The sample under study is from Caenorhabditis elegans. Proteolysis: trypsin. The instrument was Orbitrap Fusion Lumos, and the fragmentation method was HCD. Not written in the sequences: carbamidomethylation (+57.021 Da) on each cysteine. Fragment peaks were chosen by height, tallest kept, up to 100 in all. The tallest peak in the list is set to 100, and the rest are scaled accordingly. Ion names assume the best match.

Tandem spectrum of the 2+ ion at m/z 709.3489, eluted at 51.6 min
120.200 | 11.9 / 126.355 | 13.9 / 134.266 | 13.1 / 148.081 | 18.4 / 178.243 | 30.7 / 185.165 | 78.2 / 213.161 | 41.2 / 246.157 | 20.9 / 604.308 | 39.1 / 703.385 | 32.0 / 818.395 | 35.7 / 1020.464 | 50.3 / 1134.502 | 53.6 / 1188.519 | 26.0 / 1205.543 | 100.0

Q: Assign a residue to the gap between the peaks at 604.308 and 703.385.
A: Gap: 99.077 | Match: valine (V) | Residue mass: 99.068

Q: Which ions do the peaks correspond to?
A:
y(2) +AR	246.157
y(6)	604.308
y(7) +V	703.385
y(8) +D	818.395
y(10) +SD	1020.464
y(11) +N	1134.502
y(12) +A	1205.543
b(2) +LV	213.161
y(12)-NH3	1188.519
a(2)	185.165

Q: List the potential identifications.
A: LVANSDDVTAGEAR
Chance of being right: 99%

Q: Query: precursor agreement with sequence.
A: The mass error is -0.9 ppm, as the calculated m/z is 709.3495.

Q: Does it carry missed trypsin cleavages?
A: It has none.

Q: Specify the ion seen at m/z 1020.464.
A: m/z 1020.464 is y(10): the last 10 residues (SDDVTAGEAR), charge 1+.